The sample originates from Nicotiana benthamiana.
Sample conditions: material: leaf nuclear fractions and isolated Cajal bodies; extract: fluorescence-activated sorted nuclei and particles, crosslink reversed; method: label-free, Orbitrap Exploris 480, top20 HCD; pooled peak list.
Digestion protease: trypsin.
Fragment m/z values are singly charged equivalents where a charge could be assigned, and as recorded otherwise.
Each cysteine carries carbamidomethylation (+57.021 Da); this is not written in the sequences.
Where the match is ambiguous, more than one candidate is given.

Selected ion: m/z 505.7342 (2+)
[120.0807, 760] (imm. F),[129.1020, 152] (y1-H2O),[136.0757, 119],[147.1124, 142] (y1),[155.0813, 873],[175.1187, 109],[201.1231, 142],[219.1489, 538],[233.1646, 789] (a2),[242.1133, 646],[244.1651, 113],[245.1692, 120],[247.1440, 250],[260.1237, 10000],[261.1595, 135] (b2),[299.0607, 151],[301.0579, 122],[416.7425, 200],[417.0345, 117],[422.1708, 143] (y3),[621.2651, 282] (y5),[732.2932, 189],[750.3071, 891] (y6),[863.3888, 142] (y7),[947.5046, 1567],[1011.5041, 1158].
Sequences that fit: {"FIEAQCDK": 0.99}
Modified residues: only the fixed ones
Share of listed intensity explained: 17%
Bond coverage: 5 of 7
Observed mass: 1009.454 Da